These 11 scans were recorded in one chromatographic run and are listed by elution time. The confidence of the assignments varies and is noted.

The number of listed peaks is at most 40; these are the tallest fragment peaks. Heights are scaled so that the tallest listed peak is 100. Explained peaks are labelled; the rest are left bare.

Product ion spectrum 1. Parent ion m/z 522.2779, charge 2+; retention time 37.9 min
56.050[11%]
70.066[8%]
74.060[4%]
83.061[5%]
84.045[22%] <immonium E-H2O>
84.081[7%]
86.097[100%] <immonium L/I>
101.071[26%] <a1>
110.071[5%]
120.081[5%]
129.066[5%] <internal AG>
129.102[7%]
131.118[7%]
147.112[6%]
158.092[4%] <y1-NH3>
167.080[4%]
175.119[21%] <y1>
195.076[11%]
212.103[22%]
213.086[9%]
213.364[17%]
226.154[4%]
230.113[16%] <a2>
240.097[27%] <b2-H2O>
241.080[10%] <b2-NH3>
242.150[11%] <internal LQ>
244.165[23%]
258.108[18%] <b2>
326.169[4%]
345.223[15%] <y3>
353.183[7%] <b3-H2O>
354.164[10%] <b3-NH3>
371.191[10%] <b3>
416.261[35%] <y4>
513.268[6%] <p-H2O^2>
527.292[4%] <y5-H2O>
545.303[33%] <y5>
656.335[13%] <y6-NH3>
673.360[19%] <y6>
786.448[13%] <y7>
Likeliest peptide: QELQEAGLR, almost certain
Taxon: Fructobacillus tropaeoli
Observed mass: 1042.541 Da

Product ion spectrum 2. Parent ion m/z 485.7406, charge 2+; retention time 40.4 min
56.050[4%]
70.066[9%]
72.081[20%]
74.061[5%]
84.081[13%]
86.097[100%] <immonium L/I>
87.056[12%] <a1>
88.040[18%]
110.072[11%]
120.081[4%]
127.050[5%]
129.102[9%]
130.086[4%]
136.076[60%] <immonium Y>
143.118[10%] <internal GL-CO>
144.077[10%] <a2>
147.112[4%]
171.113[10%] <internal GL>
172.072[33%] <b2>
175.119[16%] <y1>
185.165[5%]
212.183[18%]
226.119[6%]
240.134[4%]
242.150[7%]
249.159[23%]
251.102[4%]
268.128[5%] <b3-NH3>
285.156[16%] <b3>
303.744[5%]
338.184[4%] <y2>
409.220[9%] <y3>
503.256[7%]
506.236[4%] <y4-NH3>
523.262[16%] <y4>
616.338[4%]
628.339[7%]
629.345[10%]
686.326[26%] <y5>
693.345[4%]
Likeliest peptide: NGLYNAYR, almost certain
Taxon: Fructobacillus tropaeoli
Observed mass: 969.467 Da

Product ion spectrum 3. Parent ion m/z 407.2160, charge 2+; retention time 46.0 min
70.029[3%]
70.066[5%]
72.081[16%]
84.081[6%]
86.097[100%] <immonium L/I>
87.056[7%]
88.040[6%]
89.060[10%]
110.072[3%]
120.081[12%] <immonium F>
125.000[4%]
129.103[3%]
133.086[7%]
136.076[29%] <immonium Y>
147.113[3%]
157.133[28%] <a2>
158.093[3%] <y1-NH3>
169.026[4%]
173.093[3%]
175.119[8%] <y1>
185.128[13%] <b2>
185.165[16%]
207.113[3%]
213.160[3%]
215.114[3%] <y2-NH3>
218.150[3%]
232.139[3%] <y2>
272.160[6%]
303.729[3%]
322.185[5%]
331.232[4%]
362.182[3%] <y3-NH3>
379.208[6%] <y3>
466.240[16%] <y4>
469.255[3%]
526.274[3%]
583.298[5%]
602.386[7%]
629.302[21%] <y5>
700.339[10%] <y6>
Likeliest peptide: LAYSFGR, almost certain
Observed mass: 812.417 Da

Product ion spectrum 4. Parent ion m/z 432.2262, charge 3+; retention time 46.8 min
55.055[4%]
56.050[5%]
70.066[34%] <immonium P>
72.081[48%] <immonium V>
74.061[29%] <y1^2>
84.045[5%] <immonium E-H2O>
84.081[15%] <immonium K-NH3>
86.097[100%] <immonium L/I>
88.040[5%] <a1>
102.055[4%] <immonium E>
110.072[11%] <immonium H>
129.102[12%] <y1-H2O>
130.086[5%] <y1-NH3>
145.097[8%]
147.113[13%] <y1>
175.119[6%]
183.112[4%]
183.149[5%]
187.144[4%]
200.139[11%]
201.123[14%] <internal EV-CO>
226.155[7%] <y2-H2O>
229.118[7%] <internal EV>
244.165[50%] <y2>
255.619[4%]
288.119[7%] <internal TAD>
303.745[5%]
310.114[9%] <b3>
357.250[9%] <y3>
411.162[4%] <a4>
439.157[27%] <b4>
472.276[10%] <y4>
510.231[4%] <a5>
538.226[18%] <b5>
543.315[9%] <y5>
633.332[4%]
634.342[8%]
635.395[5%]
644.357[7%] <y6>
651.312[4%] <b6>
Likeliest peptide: DGHEVLTADLPK, almost certain
Observed mass: 1293.657 Da

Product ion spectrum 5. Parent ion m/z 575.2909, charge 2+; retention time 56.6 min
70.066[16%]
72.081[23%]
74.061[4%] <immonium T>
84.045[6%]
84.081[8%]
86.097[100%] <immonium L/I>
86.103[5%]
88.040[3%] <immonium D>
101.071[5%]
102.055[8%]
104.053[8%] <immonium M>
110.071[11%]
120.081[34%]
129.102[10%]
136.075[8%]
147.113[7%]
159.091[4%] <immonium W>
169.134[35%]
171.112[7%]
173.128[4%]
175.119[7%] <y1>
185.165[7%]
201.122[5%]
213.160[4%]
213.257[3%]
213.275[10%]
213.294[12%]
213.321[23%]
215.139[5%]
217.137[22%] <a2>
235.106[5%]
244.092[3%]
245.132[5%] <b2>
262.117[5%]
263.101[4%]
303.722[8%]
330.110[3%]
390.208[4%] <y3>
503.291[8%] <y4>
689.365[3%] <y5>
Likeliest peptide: LMDTWLNTR, almost certain
Observed mass: 1148.567 Da

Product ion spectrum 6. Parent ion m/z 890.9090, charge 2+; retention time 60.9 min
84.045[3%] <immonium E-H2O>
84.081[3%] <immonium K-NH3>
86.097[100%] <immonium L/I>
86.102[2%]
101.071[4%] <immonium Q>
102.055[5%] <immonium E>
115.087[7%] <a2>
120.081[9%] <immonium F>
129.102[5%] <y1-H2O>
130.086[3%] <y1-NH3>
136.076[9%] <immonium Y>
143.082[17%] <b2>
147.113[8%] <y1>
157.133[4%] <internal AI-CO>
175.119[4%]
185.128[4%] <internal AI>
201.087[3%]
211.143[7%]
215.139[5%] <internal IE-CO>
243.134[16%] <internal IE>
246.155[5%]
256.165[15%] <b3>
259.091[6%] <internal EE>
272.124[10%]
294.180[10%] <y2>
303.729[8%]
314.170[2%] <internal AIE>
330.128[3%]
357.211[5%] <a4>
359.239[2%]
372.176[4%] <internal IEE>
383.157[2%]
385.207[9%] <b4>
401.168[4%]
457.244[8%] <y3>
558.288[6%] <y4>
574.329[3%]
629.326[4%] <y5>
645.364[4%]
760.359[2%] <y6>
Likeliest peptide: AAIEEYDQTMATYFK, almost certain
Taxon: Fructobacillus tropaeoli
Observed mass: 1779.803 Da
Probable second peptide in the scan: AAELATFNEASSGAANDFQQATNLAR (3+), giving y1 175.119, y2 246.155, b3 272.124, y3 359.239, y5 574.329, y6 645.364

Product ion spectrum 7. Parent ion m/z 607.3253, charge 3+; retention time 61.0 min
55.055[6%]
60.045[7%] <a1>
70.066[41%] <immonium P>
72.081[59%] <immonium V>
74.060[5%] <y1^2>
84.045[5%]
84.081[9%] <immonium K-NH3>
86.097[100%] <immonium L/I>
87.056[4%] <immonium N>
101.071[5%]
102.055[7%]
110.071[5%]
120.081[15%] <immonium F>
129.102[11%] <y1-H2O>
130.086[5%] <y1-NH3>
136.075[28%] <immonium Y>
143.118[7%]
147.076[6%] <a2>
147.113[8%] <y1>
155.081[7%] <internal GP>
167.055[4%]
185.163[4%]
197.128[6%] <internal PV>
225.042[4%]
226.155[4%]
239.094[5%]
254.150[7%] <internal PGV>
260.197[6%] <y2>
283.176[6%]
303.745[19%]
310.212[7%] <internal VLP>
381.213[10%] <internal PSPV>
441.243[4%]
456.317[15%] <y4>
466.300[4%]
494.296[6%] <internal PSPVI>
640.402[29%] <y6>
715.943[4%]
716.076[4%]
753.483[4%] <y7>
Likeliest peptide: SSYNFSAGPGVLPSPVIK, highly likely
Taxon: Fructobacillus tropaeoli
Observed mass: 1818.954 Da

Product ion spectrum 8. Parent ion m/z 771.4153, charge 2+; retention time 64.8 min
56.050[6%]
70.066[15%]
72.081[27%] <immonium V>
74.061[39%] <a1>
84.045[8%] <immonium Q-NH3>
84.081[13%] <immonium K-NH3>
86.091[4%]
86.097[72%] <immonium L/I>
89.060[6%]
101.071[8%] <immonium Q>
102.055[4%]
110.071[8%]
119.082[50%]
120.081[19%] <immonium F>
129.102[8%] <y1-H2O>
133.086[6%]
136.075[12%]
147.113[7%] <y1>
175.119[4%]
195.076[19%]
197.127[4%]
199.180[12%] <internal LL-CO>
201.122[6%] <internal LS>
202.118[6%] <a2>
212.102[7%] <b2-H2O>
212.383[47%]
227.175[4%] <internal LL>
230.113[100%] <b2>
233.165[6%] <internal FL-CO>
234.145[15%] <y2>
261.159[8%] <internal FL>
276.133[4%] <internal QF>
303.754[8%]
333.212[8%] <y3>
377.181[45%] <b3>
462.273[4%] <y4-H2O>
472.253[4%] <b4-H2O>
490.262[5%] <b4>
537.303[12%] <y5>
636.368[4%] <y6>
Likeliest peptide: TQFLLSDTVGFVSK, almost certain
Taxon: Fructobacillus tropaeoli
Observed mass: 1540.816 Da

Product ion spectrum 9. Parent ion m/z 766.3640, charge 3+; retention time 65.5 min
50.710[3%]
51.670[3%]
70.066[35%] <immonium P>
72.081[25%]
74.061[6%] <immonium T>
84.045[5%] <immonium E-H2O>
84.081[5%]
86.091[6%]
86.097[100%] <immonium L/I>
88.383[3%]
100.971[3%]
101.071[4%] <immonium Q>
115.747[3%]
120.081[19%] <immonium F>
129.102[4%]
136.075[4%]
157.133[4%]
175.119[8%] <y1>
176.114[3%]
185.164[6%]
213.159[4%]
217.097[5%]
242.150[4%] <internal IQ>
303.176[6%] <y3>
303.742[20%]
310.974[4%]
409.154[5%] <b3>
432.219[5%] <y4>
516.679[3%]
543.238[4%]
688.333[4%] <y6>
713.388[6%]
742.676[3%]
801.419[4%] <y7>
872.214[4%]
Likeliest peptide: M[Oxidation]NFTDQDPLIFSAIQQEGAR, highly likely
Taxon: Fructobacillus tropaeoli
Observed mass: 2296.070 Da

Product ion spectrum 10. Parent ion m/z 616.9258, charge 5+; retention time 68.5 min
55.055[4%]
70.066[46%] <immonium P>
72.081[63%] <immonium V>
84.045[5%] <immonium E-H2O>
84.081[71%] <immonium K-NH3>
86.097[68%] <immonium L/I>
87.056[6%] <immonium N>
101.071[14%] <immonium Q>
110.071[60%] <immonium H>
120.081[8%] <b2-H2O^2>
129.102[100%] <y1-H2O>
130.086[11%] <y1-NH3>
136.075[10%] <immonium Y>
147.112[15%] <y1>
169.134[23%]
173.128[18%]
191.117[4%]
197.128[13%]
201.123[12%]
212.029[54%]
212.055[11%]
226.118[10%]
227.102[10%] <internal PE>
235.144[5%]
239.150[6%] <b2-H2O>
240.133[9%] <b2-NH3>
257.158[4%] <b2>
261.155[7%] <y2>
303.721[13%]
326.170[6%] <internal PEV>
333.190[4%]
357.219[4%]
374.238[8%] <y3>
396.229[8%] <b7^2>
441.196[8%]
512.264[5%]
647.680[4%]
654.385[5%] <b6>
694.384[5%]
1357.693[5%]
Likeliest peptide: KQGLNLHVYAGADHNHAAQKPEVLDINK, about even
Observed mass: 3079.593 Da

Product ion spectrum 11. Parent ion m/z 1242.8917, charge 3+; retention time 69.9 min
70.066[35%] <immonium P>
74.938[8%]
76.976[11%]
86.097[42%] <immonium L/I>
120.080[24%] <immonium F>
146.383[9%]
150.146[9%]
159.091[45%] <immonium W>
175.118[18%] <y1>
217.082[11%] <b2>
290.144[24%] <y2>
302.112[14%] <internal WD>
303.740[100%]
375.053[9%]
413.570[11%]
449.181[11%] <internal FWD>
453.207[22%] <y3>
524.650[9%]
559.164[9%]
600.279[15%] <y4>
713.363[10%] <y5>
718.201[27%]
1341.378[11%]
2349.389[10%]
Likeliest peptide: TDLPAGHVYEVEDNFWDIGEGPSGPDSEIFYDR, about even
Observed mass: 3725.653 Da

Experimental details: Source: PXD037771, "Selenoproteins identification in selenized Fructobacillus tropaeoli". Sample source (organism): Fructobacillus tropaeoli. The study examines how the lactic acid bacterium Fructobacillus tropaeoli CRL 2034 makes selenoproteins. Cells were grown with 0 or 5 ppm selenium, and their cell-free extracts were separated by size-exclusion chromatography with selenium detection by ICP-MS. The main selenium peak was then digested and analysed by shotgun proteomics. Recorded for this sample: strain: CRL 2034; material: cell-free extract; medium: MRSf; time: 24 h growth; extract: size-exclusion chromatography selenium peak fraction, trypsin digest. The peptides result from digestion with trypsin. Mass spectrometer: Q Exactive HF. Fragmentation method: HCD.